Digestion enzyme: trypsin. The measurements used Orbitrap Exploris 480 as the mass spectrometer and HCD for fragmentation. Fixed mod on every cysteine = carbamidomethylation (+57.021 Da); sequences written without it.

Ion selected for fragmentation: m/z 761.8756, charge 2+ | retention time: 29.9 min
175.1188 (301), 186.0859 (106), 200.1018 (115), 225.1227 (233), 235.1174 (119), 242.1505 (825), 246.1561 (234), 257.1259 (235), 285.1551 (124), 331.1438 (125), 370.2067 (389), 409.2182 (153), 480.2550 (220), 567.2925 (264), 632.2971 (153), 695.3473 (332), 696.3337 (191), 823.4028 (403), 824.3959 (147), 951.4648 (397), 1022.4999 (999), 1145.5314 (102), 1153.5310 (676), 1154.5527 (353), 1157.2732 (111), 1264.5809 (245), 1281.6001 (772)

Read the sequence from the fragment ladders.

The precursor ion at m/z 761.8756 carries charge 2+, so its neutral mass is 1521.737 Da.

From a start of water plus a proton (19.018), the y ions read from the C-terminal end:
y1 175.1188: +156.1010 = R
y2 246.1561: +71.0373 = A
y3 409.2182: +163.0621 = Y
y4 480.2550: +71.0368 = A
y5 567.2925: +87.0375 = S
y6 695.3473: +128.0548 = Q
y7 823.4028: +128.0555 = Q
y8 951.4648: +128.0620 = Q
y9 1022.4999: +71.0351 = A
y10 1153.5310: +131.0311 = M
y11 1281.6001: +128.0691 = Q
Whole peptide (MH+) minus the last y ion: 241.14 = a gap that could be L/I + Q

b ions: N-terminus first, starting mass one proton (1.007):
b2 242.1505: +241.1432 = a gap that could be L/I + Q
b3 370.2067: +128.0562 = Q

Sequence with mass gaps: [241.1432 Da]QMAQQQSAYAR.

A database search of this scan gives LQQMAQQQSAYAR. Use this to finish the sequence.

Gap 241.1432 -> LQ (241.143)
The peptide's calculated mass is 1521.736 Da.

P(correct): 99%
Annotation:
- 1022.4999: y9
- 242.1505: b2
- 1281.6001: y11
- 1153.5310: y10
- 823.4028: y7
- 951.4648: y8
- 370.2067: b3
- 695.3473: y6
- 175.1188: y1
- 567.2925: y5
- 1264.5809: y11-NH3
- 257.1259: int. QQ
- 246.1561: y2
- 225.1227: b2-NH3
- 480.2550: y4
- 696.3337: y12-H2O^2
- 632.2971: y11-H2O^2
- 409.2182: y3
- 331.1438: int. QMA
- 200.1018: int. AQ